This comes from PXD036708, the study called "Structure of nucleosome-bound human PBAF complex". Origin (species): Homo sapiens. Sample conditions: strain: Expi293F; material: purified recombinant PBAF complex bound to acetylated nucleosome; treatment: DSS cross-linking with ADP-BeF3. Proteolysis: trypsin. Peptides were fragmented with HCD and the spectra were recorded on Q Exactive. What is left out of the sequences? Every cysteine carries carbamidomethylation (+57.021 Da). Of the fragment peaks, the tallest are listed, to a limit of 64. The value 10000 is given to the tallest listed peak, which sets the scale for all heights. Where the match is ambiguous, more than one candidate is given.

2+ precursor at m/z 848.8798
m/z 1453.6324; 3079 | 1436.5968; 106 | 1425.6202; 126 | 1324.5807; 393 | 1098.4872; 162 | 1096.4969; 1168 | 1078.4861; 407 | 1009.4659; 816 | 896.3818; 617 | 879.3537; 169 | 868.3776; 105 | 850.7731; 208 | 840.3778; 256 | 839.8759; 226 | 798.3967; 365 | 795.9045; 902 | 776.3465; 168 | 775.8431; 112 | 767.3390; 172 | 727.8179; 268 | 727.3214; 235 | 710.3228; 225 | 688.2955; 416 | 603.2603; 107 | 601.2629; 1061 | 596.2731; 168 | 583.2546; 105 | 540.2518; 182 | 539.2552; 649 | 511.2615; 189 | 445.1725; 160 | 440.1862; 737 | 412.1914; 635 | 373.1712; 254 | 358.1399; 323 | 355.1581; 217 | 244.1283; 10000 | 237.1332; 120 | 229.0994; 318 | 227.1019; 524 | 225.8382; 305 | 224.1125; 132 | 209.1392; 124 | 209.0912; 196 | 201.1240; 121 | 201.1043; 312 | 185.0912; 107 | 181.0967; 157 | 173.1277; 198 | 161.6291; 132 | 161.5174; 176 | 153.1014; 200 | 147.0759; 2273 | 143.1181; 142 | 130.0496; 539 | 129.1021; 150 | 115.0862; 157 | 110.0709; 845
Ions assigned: 110.0709 [imm H]; 130.0496 [y1-NH3+]; 147.0759 [y1+]; 173.1277 [int IS-CO]; 185.0912 [int SP]; 201.1043 [int PM-CO]; 201.1240 [int IS]; 209.1392 [int HV-CO]; 227.1019 [y2-NH3+]; 229.0994 [int PM]; 237.1332 [int HV]; 244.1283 [y2+]; 355.1581 [y3-H2O+]; 358.1399 [int PME]; 373.1712 [y3+]; 412.1914 [a4+]; 440.1862 [b4+]; 445.1725 [int SPME]; 511.2615 [a5+]; 539.2552 [b5+]; 583.2546 [y5-H2O+]; 596.2731 [b6+]; 601.2629 [y5+]; 688.2955 [y6+]; 710.3228 [b7+]; 727.3214 [b14++]; 727.8179 [b14++ iso1]; 767.3390 [b8+]; 775.8431 [b15++]; 776.3465 [b15++ iso1]; 839.8759 [precursor-H2O++]; 840.3778 [precursor-H2O++ iso1]; 879.3537 [b9-NH3+]; 896.3818 [b9+]; 1009.4659 [b10+]; 1078.4861 [b11-H2O+]; 1096.4969 [b11+]; 1324.5807 [b13+]; 1436.5968 [b14-NH3+]; 1453.6324 [b14+]
Candidates: {"TSNHVGNGEISPMEPQ": 0.99}
Explained intensity: 88%
Bonds covered: 11 of 15
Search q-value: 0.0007
Source protein: AT-rich interactive domain-containing protein 2 (ARID2, Q68CP9)
Location: 1381-1396
Precursor neutral mass: 1695.745 Da
Order not fixed by the main ion series: T1-H4, P12-M13